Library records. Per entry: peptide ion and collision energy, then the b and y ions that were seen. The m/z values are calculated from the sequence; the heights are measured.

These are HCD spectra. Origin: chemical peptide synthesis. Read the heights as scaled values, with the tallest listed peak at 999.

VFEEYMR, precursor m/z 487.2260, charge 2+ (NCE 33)
mass=175.119, height=224 y1
mass=247.144, height=118 b2
mass=306.159, height=41 y2
mass=376.187, height=13 b3
mass=437.692, height=12 y6++
mass=469.223, height=214 y3
mass=598.265, height=375 y4
mass=727.308, height=999 y5
mass=874.376, height=553 y6

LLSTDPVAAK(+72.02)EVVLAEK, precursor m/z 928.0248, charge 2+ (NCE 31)
mass=147.113, height=168 y1
mass=227.175, height=999 b2
mass=276.155, height=101 y2
mass=314.207, height=350 b3
mass=347.193, height=281 y3
mass=415.255, height=72 b4
mass=460.277, height=296 y4
mass=494.290, height=43 y8++
mass=529.808, height=7 y9++
mass=530.282, height=326 b5
mass=559.345, height=246 y5
mass=565.327, height=27 y10++
mass=614.861, height=35 y11++
mass=627.335, height=29 b6
mass=648.856, height=11 b12++
mass=658.413, height=127 y6
mass=663.387, height=417 y12++
mass=720.901, height=8 y13++
mass=726.403, height=30 b7
mass=771.425, height=2 y14++
mass=787.456, height=207 y7
mass=797.440, height=43 b8
mass=814.941, height=8 y15++
mass=868.477, height=43 b9
mass=871.483, height=13 y16++
mass=987.572, height=128 y8
mass=1058.609, height=215 y9
mass=1068.594, height=13 b10
mass=1129.646, height=91 y10
mass=1228.715, height=10 y11
mass=1325.767, height=12 y12

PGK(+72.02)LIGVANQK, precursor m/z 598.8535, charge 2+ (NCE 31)
mass=147.113, height=161 y1
mass=155.081, height=131 b2
mass=291.186, height=8 b5++
mass=355.198, height=912 b3
mass=389.214, height=269 y3
mass=460.251, height=999 y4
mass=468.282, height=599 b4
mass=521.816, height=82 y9++
mass=525.801, height=50 b10++
mass=559.320, height=365 y5
mass=581.366, height=197 b5
mass=616.341, height=569 y6
mass=638.387, height=10 b6
mass=729.425, height=704 y7
mass=737.456, height=44 b7
mass=842.509, height=241 y8
mass=922.536, height=25 b9
mass=1042.625, height=53 y9
mass=1099.647, height=56 y10

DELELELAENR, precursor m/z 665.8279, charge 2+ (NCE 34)
mass=175.119, height=300 y1
mass=245.077, height=999 b2
mass=289.162, height=297 y2
mass=358.161, height=307 b3
mass=418.204, height=157 y3
mass=487.203, height=189 b4
mass=489.242, height=413 y4
mass=600.288, height=43 b5
mass=602.326, height=547 y5
mass=729.330, height=20 b6
mass=731.368, height=710 y6
mass=842.414, height=25 b7
mass=844.452, height=950 y7
mass=973.495, height=659 y8
mass=1086.579, height=206 y9

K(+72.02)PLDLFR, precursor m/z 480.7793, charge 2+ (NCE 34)
mass=175.119, height=388 y1
mass=298.176, height=71 b2
mass=322.187, height=46 y2
mass=380.721, height=307 y6++
mass=411.260, height=72 b3
mass=435.271, height=200 y3
mass=550.298, height=284 y4
mass=639.371, height=204 b5
mass=663.382, height=448 y5
mass=760.435, height=999 y6

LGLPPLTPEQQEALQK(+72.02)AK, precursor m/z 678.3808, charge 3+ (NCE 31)
mass=147.113, height=999 y1
mass=171.113, height=98 b2
mass=218.150, height=206 y2
mass=273.666, height=9 y4++
mass=284.197, height=109 b3
mass=381.250, height=125 b4
mass=418.266, height=129 y3
mass=478.302, height=33 b5
mass=494.277, height=32 y8++
mass=546.325, height=152 y4
mass=591.386, height=34 b6
mass=622.828, height=35 y10++
mass=659.409, height=242 y5
mass=671.354, height=224 y11++
mass=692.434, height=164 b7
mass=721.878, height=40 y12++
mass=730.446, height=299 y6
mass=789.487, height=11 b8
mass=826.946, height=67 y14++
mass=859.488, height=176 y7
mass=875.473, height=145 y15++
mass=987.547, height=98 y8
mass=1046.588, height=339 b10
mass=1115.605, height=9 y9
mass=1341.701, height=30 y11
mass=1442.749, height=8 y12
mass=1615.869, height=4 b15

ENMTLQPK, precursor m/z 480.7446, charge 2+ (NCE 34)
mass=147.113, height=204 y1
mass=243.158, height=7 y4++
mass=244.093, height=133 b2
mass=244.166, height=999 y2
mass=293.682, height=6 y5++
mass=359.202, height=11 y6++
mass=372.224, height=94 y3
mass=375.133, height=23 b3
mass=485.308, height=255 y4
mass=586.356, height=388 y5
mass=717.324, height=116 b6
mass=717.396, height=201 y6
mass=831.439, height=27 y7

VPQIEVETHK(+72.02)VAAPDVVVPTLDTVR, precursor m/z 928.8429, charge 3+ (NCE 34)
mass=175.119, height=228 y1
mass=197.128, height=117 b2
mass=325.187, height=85 b3
mass=375.235, height=207 y3
mass=401.227, height=50 y7++
mass=438.271, height=51 b4
mass=490.262, height=29 y4
mass=517.269, height=27 b9++
mass=567.314, height=67 b5
mass=617.327, height=377 b10++
mass=666.382, height=21 b6
mass=666.862, height=132 b11++
mass=702.380, height=140 b12++
mass=737.899, height=48 b13++
mass=795.425, height=33 b7
mass=801.446, height=999 y7
mass=843.938, height=21 b15++
mass=893.473, height=22 b16++
mass=896.472, height=30 b8
mass=900.515, height=376 y8
mass=999.583, height=230 y9
mass=1033.531, height=84 b9
mass=1098.652, height=164 y10
mass=1213.679, height=75 y11
mass=1233.647, height=113 b10
mass=1305.705, height=43 b24++
mass=1310.731, height=678 y12
mass=1332.716, height=83 b11
mass=1381.769, height=132 y13
mass=1403.753, height=92 b12
mass=1452.806, height=173 y14
mass=1474.790, height=118 b13
mass=1551.874, height=73 y15
mass=1751.990, height=24 y16

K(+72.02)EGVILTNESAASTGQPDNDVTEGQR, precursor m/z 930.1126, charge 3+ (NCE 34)
mass=175.119, height=81 y1
mass=330.166, height=95 b2
mass=360.199, height=139 y3
mass=387.187, height=94 b3
mass=486.256, height=133 b4
mass=489.242, height=89 y4
mass=528.782, height=85 b9++
mass=565.757, height=220 y10++
mass=572.298, height=23 b10++
mass=590.289, height=215 y5
mass=599.340, height=99 b5
mass=689.358, height=160 y6
mass=712.424, height=92 b6
mass=804.385, height=66 y7
mass=813.472, height=36 b7
mass=918.428, height=197 y8
mass=1033.454, height=96 y9
mass=1056.557, height=43 b9
mass=1130.507, height=999 y10
mass=1143.589, height=21 b10
mass=1214.626, height=22 b11
mass=1258.566, height=40 y11
mass=1285.663, height=21 b12
mass=1315.587, height=134 y12
mass=1416.635, height=42 y13
mass=1503.667, height=60 y14